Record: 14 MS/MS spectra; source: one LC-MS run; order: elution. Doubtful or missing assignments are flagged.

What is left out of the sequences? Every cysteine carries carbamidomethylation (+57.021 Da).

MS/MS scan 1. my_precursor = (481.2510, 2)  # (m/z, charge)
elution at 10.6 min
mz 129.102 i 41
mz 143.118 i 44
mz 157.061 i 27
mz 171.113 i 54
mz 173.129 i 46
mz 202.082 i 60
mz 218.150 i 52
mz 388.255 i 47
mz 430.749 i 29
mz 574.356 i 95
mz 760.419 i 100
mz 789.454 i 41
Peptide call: SNGESVAVAK (90%)
Error: -0.2 ppm | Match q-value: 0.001 | Stretches of unproven order: S1-N2, G3-E4, S5-V6, A7-V8, A9-K10
Annotated peaks: y1-H2O+ = 129.102, int. VA-CO = 143.118, int. VA = 171.113, b2+ = 202.082, y2+ = 218.150, y4+ = 388.255, y6+ = 574.356, y8+ = 760.419

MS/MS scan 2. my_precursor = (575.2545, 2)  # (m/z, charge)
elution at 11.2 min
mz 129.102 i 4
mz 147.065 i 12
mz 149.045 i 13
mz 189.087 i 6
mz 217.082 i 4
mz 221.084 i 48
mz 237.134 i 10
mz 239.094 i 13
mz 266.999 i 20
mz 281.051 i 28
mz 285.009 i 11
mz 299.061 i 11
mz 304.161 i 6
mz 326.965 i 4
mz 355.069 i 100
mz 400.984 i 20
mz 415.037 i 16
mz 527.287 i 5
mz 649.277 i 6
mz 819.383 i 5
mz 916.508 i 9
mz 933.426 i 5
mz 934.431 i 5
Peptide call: SENGLTEDER (90%)
Error: -0.1 ppm | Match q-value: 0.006 | Stretches of unproven order: S1-E2, G4-L5, T6-D8, E9-R10
Annotated peaks: a2+ = 189.087, b2+ = 217.082, y2+ = 304.161, y5+ = 649.277, y7+ = 819.383, y8+ = 933.426, y8+ 13C = 934.431

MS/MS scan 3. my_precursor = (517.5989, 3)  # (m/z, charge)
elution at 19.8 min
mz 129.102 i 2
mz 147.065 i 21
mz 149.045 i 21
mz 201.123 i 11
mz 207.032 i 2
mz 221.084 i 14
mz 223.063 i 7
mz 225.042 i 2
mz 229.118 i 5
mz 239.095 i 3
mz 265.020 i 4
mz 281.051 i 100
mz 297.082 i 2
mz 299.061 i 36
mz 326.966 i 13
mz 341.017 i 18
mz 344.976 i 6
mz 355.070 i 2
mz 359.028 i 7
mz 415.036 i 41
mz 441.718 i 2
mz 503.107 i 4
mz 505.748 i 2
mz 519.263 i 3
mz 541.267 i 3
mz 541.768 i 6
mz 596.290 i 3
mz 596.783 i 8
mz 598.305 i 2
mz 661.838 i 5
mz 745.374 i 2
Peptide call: DLLQAGAHFGHQTR (90%)
Error: -0.1 ppm | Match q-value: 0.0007 | Stretches of unproven order: D1-L2, L3-Q4, A5-A7, G10-R14
Annotated peaks: a2+ = 201.123, b2+ = 229.118, y7++ = 441.718, y10++ = 541.267, y11-H2O++ = 596.290, y11-NH3++ = 596.783, y5+ = 598.305, y12++ = 661.838, y6+ = 745.374

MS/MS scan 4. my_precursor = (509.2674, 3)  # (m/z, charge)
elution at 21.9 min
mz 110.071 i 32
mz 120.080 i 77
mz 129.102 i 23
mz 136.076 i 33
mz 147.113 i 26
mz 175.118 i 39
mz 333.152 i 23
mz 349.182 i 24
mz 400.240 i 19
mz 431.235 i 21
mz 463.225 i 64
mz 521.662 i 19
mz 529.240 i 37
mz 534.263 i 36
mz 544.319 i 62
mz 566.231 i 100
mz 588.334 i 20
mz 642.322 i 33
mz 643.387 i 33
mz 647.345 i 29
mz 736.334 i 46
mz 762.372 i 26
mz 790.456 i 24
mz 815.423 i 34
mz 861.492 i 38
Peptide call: HGGANEVAFVIQQR (99%)
Error: +0.4 ppm | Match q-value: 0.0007 | Stretches of unproven order: H1-E6
Annotated peaks: imm H = 110.071, imm F = 120.080, y1+ = 175.118, b7++ = 333.152, y3+ = 431.235, y4+ = 544.319, b6+ = 566.231, y5+ = 643.387, b8+ = 736.334, y6+ = 790.456, y7+ = 861.492

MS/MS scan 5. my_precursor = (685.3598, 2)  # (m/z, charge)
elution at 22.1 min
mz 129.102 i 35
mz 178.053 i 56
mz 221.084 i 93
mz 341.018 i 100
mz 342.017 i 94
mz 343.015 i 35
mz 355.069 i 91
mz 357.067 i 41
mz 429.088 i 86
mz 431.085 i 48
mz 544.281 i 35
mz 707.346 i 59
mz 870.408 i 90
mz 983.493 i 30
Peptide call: LTTALYYTPNGR (65%); ITTALYYTPNGR (25%)
Annotated peaks for the first candidate: y5+ = 544.281, y6+ = 707.346, y7+ = 870.408, y8+ = 983.493

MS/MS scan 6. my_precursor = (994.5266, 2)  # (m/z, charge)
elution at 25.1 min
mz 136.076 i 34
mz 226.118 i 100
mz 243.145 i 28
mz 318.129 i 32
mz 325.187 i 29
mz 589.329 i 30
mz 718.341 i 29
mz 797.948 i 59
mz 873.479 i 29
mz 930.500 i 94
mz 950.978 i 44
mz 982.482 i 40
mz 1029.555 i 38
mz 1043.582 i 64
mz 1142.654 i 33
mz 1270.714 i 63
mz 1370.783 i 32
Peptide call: ETYPQVQVIGGNIATGAAAK (90%)
Error: +0.6 ppm | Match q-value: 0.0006 | Stretches of unproven order: E1-Y3, P4-V6, G11-I13, A14-K20
Annotated peaks: imm Y = 136.076, int. PQ = 226.118, int. PQV = 325.187, y7+ = 589.329, b6+ = 718.341, y17++ = 797.948, y10+ = 873.479, y11+ = 930.500, y12+ = 1043.582, y13+ = 1142.654, y14+ = 1270.714

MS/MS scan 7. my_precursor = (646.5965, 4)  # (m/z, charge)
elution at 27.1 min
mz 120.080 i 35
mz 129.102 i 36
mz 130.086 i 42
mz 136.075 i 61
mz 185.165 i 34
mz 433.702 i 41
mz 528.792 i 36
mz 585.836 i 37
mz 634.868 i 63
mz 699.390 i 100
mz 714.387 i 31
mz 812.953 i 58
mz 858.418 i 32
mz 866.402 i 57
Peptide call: QTDELTGLTNIEVLDVKDRPAAGK (90%)
Error: +0.7 ppm | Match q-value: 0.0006 | Stretches of unproven order: Q1-L8, N10-I11, V13-L14, D15-K17, D18-K24
Annotated peaks: y1-H2O+ = 129.102, y1-NH3+ = 130.086, y10++ = 528.792, y12++ = 634.868, y13++ = 699.390, y7+ = 714.387, y15++ = 812.953, b8+ = 858.418

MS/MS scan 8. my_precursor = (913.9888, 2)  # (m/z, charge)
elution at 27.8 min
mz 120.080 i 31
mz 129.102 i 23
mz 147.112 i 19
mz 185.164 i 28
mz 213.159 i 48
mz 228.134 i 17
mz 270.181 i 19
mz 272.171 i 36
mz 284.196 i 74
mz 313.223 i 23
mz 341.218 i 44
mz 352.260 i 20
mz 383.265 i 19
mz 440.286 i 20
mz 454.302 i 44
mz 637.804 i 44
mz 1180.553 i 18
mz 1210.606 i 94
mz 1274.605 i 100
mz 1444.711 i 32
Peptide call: LVAVGLPSESM[+15.9949]DLNIPR (90%)
Error: +1.2 ppm | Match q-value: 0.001 | Stretches of unproven order: L1-V2, P7-I15, P16-R17
Annotated peaks: a2+ = 185.164, b2+ = 213.159, int. LN = 228.134, int. VAV = 270.181, y2+ = 272.171, b3+ = 284.196, int. LNI = 341.218, b4+ = 383.265, b5+ = 440.286, y11++ = 637.804, y11-CH4SO+ = 1210.606, y11+ = 1274.605, y13+ = 1444.711

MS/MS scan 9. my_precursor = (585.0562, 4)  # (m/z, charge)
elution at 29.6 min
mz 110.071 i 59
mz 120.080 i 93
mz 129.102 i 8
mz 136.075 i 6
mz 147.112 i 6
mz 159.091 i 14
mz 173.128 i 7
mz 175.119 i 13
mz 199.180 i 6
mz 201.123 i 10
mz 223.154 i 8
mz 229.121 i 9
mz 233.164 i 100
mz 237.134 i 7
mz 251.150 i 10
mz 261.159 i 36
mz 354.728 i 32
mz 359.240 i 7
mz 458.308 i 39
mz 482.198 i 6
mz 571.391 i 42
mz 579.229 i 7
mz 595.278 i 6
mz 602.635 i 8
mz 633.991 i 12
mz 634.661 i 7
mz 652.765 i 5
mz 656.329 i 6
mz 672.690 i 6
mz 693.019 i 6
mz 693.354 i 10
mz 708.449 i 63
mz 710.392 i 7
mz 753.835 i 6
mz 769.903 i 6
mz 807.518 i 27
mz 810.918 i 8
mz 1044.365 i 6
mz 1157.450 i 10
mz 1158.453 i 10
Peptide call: IFISAGEHDM[+15.9949]ADNIVHIVLAR (90%)
Error: +0.4 ppm | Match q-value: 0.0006 | Stretches of unproven order: I1-F2, I3-A5, G6-I14, L19-A20
Annotated peaks: imm H = 110.071, imm F = 120.080, int. IS-CO = 173.128, y1+ = 175.119, int. IS = 201.123, int. HI-CO = 223.154, a2+ = 233.164, int. VH = 237.134, int. HI = 251.150, b2+ = 261.159, y6++ = 354.728, y3+ = 359.240, y4+ = 458.308, y5+ = 571.391, y16+++ = 602.635, y19+++ = 693.019, y19+++ 13C = 693.354, y6+ = 708.449, y7+ = 807.518

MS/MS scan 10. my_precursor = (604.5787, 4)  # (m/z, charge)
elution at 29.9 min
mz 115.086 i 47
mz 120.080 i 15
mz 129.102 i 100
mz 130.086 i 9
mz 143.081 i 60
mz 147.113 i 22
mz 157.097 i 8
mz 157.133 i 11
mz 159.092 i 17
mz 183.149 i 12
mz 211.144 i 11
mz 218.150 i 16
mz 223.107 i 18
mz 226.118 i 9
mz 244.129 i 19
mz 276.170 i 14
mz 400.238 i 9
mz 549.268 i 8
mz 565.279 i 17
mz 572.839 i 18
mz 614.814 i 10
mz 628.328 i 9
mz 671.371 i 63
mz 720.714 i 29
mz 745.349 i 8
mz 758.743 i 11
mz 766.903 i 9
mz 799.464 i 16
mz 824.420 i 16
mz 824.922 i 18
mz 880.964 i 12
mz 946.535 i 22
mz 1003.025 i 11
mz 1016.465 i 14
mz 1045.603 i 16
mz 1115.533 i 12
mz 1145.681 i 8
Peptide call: AALGVDKIDSWDVVFKPENIAK (99%)
Error: +0.5 ppm | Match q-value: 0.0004 | Stretches of unproven order: G4-K7, S10-D12, P17-I20
Annotated peaks: a2+ = 115.086, imm F = 120.080, y1-H2O+ = 129.102, y1-NH3+ = 130.086, b2+ = 143.081, y1+ = 147.113, int. GV = 157.097, imm W = 159.092, y2+ = 218.150, int. DK = 244.129, int. FK = 276.170, y7++ = 400.238, y10++ = 572.839, y6+ = 671.371, y19+++ = 720.714, y13++ = 766.903, y7+ = 799.464, y14++ = 824.420, y14++ 13C = 824.922, y15++ = 880.964, y8+ = 946.535, y9+ = 1045.603

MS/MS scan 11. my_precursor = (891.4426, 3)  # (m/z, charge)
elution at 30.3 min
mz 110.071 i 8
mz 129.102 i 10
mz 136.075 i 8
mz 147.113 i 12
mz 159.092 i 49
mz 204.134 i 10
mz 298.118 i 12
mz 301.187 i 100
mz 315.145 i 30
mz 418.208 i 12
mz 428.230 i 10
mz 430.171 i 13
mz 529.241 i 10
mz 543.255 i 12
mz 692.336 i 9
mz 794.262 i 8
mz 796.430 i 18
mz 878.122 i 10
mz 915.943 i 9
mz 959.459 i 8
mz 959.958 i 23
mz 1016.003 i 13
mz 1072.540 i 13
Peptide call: VDWQLLSYGGAVHSFTDPNANVPGK (90%)
Error: +1.1 ppm | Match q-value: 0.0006 | Stretches of unproven order: V1-Q4, Y8-V12, H13-D17, P18-V22
Annotated peaks: imm H = 110.071, y1-H2O+ = 129.102, imm Y = 136.075, y1+ = 147.113, imm W = 159.092, y2+ = 204.134, y3+ = 301.187, int. WQ = 315.145, int. WQL = 428.230, int. DWQ = 430.171, b4+ = 529.241, int. DWQL = 543.255, y13++ = 692.336, y8+ = 796.430, y18++ = 915.943, y19++ = 959.459, y20++ = 1016.003, y21++ = 1072.540

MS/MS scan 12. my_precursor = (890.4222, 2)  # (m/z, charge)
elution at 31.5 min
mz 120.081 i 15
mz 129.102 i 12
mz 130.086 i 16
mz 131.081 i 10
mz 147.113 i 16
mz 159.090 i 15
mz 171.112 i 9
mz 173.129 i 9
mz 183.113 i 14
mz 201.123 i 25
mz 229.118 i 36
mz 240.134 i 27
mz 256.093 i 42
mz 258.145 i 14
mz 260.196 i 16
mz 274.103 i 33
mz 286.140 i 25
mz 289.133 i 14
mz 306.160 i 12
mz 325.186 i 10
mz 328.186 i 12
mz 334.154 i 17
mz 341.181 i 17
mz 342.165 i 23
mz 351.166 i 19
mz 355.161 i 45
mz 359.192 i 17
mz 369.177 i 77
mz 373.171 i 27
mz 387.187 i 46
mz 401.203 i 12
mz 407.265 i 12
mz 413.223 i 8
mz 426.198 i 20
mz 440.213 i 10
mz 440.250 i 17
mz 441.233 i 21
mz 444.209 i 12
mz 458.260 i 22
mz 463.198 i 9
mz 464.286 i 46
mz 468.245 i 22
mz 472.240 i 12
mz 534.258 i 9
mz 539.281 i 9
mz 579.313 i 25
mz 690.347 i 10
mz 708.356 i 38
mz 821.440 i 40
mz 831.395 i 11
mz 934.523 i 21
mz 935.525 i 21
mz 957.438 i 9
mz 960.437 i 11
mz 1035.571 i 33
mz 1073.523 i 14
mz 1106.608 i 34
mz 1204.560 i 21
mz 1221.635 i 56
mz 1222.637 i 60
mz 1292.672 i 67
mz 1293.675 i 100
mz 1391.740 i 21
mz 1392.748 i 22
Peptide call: WFELMIENQDDLAR (90%)
Error: +0.0 ppm | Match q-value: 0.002 | Stretches of unproven order: W1-F2, N8-R14
Annotated peaks: imm F = 120.081, imm W = 159.090, a2+ = 306.160, b2+ = 334.154, b3+ = 463.198, y7+ = 831.395, y8+ = 960.437, y9+ = 1073.523, y10+ = 1204.560
Looks chimeric with: LDGTVADATLLEDGFLK, charge 2, m/z 889.46; its peaks: y1+ = 147.113, b2+ = 229.118, y2+ = 260.196, b3+ = 286.140, b4+ = 387.187, y3+ = 407.265, y4+ = 464.286, y5+ = 579.313, y6+ = 708.356, y7+ = 821.440, y8+ = 934.523, y9+ = 1035.571, y10+ = 1106.608, y11+ = 1221.635, y12+ = 1292.672, y13+ = 1391.740

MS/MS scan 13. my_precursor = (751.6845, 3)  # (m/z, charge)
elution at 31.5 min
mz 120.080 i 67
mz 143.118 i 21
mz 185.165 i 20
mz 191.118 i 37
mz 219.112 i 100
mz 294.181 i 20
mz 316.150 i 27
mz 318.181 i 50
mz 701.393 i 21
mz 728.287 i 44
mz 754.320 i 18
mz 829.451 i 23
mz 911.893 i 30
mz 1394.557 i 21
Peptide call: FAVLSDILGDEDHLGDM[+15.9949]DFK (90%)
Error: +0.4 ppm | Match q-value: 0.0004 | Stretches of unproven order: F1-A2, S5-I7, G9-L14, G15-D18, F19-K20
Annotated peaks: imm F = 120.080, a2+ = 191.118, b2+ = 219.112, y2+ = 294.181, int. LSD = 316.150, b3+ = 318.181, y6+ = 728.287, y13++ = 754.320, y16++ = 911.893, y12+ = 1394.557

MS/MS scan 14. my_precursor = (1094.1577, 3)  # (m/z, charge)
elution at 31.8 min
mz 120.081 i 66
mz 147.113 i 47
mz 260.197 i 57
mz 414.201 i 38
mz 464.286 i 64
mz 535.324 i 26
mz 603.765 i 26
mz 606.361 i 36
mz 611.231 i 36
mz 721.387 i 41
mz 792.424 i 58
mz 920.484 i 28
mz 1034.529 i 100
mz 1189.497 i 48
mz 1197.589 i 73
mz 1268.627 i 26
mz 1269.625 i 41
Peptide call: QSDDSLFDANIATFEEDGGAYNQADAAGFIK (90%)
Error: +1.0 ppm | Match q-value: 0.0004 | Stretches of unproven order: Q1-G19, G28-F29
Annotated peaks: imm F = 120.081, y1+ = 147.113, y2+ = 260.197, int. DANI = 414.201, y4+ = 464.286, y5+ = 535.324, y6+ = 606.361, y7+ = 721.387, y8+ = 792.424, y9+ = 920.484, y10+ = 1034.529, b11-NH3+ = 1189.497, y11+ = 1197.589, y12+ = 1268.627, y12+ 13C = 1269.625

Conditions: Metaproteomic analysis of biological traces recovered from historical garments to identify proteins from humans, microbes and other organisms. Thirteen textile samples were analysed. Sample conditions: material: biological traces on historical clothing; extract: SDS-PAGE single band, trypsin digest. The proteins were cleaved with trypsin. Tandem mass spectra were obtained on Orbitrap Astral.